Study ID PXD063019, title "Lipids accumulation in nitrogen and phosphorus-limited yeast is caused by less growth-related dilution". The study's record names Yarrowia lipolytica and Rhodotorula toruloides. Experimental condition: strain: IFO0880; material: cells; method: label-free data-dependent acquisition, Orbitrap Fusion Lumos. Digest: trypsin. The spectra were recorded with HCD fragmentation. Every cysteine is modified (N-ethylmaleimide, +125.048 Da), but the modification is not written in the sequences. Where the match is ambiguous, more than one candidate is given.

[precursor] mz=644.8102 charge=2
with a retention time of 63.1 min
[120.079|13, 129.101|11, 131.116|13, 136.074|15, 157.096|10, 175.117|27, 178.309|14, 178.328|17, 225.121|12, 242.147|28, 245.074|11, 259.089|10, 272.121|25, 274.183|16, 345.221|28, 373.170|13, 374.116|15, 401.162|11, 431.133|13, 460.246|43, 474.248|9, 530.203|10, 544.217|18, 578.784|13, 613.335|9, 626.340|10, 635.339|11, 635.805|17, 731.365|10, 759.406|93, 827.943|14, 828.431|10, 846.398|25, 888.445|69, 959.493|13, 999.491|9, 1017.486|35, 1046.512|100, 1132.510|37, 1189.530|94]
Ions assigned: 129.101 = a2 | 157.096 = b2 | 175.117 = y1 | 245.074 = internal-DE | 259.089 = internal-EE | 272.121 = b3 | 274.183 = y2 | 345.221 = y3 | 373.170 = a4 | 374.116 = internal-DEE | 401.162 = b4 | 431.133 = internal-GDEE | 460.246 = y4 | 530.203 = b5 | 635.805 = precursor-H2O 2+ | 759.406 = y6 | 888.445 = y7 | 1017.486 = y8 | 1132.510 = y9 | 1189.530 = y10
Ranking:
- VGDEELWDAVR, 0.99
Mods: none
Chemical formula: C56H85N15O20
Calculated mass: 1287.6095 Da
Matched intensity: 62%
Bond coverage: 9 of 10
Measured neutral mass: 1287.606 Da
Order taken from the database: L6-W7